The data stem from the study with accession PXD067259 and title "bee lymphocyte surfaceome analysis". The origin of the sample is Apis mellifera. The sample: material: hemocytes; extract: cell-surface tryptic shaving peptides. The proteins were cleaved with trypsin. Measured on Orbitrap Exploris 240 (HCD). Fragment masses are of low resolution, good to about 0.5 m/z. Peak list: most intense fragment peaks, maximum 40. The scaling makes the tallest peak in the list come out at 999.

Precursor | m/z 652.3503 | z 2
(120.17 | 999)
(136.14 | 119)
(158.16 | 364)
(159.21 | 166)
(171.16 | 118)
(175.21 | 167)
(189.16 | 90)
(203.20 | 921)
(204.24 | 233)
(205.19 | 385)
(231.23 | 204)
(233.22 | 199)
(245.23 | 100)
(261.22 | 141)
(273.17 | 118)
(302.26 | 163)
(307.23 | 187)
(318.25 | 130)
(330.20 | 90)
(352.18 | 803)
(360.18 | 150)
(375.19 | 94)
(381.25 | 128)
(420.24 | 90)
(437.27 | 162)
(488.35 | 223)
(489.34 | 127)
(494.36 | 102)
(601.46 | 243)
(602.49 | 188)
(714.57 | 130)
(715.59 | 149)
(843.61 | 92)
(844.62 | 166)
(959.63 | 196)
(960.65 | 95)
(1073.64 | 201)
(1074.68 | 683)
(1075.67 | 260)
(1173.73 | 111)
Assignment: MVDDEILSILR
Confidence in the match: 99%
Competing matches: n/a
Modified residues: none; Chemical formula: C56H98N14O19S; Theoretical neutral mass: 1302.6853 Da; Error: +0.5 ppm; From protein: NADH dehydrogenase [ubiquinone] 1 beta subcomplex subunit 10 (552424, A0A7M7TG19); Organism: Apis mellifera; Order taken from the database: M1-V2, S8-L10
Assignments: y1-NH3 = 158.16, y1 = 175.21, a2 = 203.20, b2 = 231.23, a3 = 318.25, y4 = 488.35, y5 = 601.46, y6 = 714.57, y7 = 843.61, y9 = 1073.64